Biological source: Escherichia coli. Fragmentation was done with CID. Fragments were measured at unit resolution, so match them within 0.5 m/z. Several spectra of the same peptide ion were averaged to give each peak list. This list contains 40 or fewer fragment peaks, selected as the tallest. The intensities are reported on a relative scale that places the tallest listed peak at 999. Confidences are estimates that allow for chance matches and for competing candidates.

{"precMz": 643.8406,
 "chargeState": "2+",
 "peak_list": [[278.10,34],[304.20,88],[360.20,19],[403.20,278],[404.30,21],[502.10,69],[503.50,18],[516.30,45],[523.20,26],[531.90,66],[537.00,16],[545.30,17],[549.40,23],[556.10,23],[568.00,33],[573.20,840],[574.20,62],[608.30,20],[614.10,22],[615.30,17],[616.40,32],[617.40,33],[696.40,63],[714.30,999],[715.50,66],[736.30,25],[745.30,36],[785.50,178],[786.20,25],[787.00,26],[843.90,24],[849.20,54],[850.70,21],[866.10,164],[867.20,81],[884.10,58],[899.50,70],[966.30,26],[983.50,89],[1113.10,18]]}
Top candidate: Q(-17.03)LYNAPTIVER
Match probability: 99%
PTMs: cyclisation to pyroglutamate on Q1 | Molecular formula: C58H91N15O18 | Calculated mass: 1285.6667 Da | From protein: CTP synthase (pyrG, P0A7E5) | Species: Escherichia coli
Interpreted peaks:
304.20: y2
360.20: a3
403.20: y3
404.30: y3 M+1
502.10: b4
516.30: y4
531.90: y9(2+)
556.10: b5-NH3
573.20: b5
574.20: b5 M+1
617.40: y5
696.40: y6-H2O
714.30: y6
785.50: y7
899.50: y8
983.50: b9